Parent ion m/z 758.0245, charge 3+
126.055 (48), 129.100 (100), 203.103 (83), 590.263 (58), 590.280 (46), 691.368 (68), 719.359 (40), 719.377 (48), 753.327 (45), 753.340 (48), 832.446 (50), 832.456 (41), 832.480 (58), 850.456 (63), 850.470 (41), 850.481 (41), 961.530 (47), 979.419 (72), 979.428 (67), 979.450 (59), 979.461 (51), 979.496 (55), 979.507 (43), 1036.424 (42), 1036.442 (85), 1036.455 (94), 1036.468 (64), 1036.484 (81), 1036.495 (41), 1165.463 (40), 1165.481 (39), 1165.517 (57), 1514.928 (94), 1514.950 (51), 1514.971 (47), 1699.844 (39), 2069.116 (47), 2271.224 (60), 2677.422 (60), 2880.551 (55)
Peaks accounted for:
- 590.263: y4
- 753.327: y5 +Y
- 979.428: y7 +PE
- 1036.442: y8 +G
- 1165.481: y9 +E
- 850.456: b7
- 979.496: b8 +E
- 719.359: b6-H2O
- 832.446: b7-H2O
Leading candidate: EPRAPWIEQEGPEYWDRN
Conf.: fairly high
Calculated mass: 2271.0345 Da
Precursor error: +7.6 ppm
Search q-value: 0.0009
Precursor neutral mass: 2271.052 Da
Order not fixed by the main ion series: E1-I7, P12-E13, W15-N18

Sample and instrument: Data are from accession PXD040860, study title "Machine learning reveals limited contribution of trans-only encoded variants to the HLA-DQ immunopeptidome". Sample from Homo sapiens. Experimental condition: run type: fraction series; strain: IHW09063; material: HLA-homozygous B lymphoblastoid cells; medium: RPMI with 15% fetal bovine serum and sodium pyruvate; extract: HLA-DQ-bound peptides (SPVL3 antibody affinity eluate); fraction: RP-HPLC fraction 23. Data were acquired on peptides that had not been treated with a protease. What were the spectra measured on? TripleTOF 5600.